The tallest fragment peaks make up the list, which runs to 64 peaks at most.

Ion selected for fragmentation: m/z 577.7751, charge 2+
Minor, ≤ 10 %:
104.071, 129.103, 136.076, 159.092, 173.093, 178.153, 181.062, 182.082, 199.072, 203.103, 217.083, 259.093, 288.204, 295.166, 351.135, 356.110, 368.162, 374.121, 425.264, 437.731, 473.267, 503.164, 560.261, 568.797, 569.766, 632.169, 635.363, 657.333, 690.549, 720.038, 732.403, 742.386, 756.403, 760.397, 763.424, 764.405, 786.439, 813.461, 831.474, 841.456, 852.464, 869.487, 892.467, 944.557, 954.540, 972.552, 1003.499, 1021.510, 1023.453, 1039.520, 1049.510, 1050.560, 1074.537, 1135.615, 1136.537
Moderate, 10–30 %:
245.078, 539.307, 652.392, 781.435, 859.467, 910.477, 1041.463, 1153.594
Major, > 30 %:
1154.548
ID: DEEELNHRL
Match confidence: 0.99
Modifications: none
Theoretical neutral mass: 1153.5364 Da
Precursor mass error: -0.6 ppm
Share of listed intensity explained: 60%
Bonds covered: 8 of 8
Measured neutral mass: 1153.536 Da
What each peak is: p 1154.55; y7 910.48; y6 781.44; y5 652.39; y4 539.31; b2 245.08; a2 217.08; y8 1039.52; y7-H2O 892.47; b3 374.12; y8-H2O 1021.51; b8 1023.45; b4 503.16; y3 425.26; y6-H2O 763.42; y2 288.20; b3-H2O 356.11; y6-NH3 764.41; y5-NH3 635.36

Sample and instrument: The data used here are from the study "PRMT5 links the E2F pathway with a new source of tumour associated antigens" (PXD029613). The origin of the sample is Homo sapiens. Sample conditions: strain: HCT116; material: colon cancer cells. Undigested sample; no protease applied. The mass spectrometer used for acquisition was Orbitrap Fusion Lumos.